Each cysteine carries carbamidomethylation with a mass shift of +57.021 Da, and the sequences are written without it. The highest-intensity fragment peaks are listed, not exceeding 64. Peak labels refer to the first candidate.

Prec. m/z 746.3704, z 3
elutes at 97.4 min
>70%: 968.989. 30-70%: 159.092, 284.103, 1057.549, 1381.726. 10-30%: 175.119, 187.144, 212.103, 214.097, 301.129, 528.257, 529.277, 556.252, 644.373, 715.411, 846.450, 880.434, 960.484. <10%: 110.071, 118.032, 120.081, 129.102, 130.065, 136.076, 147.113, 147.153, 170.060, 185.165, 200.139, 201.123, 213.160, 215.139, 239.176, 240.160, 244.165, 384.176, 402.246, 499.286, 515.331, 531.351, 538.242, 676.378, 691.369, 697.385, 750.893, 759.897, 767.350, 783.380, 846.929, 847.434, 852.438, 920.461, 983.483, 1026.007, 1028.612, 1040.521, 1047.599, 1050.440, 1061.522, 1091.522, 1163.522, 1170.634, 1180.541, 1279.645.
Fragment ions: 175.12 [y1+], 402.25 [y3+], 515.33 [y4+], 644.37 [y5+], 715.41 [y6+], 846.45 [y7+], 1057.55 [y9+], 529.28 [y9++], 1170.63 [y10+], 1381.73 [y12+], 691.37 [y12++], 759.90 [y13++], 846.93 [y15++], 920.46 [y16++], 968.99 [y17++], 1026.01 [y18++], 301.13 [b2+], 1040.52 [y9-NH3+], 750.89 [y13-H2O++], 284.10 [b2-NH3+], 1050.44 [b9-NH3+], 1163.52 [b10-NH3+], 212.10 [NP internal], 556.25 [PFSSH internal], 110.07 [imm. H], 120.08 [imm. F], 159.09 [imm. W], 847.43 [y15++ isotope]
Call: WNPFSSHPNIPNMAEIQVR
Confidence: near certain
Other possibilities: none in contention
Formula: C100H149N29O28S
Explained intensity: 65%
Cleavages seen: 14 of 18
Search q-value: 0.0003
Source protein: Lysophospholipase NTE1 (NTE1, Q04958)
Position in protein: 1574-1592
Neutral mass: 2236.089 Da
Order not shown by the fragments: P8-N9, P11-N12, Q17-V18

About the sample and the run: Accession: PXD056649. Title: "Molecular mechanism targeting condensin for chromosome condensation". The sample analysed here came from Saccharomyces cerevisiae. Conditions of this sample: material: recombinant full-length Sgo1 with condensin holo-complex; treatment: BS3 crosslinking; extract: gel band, GluC then trypsin digest. Cleaved with trypsin. Acquisition was done on Orbitrap Fusion Lumos.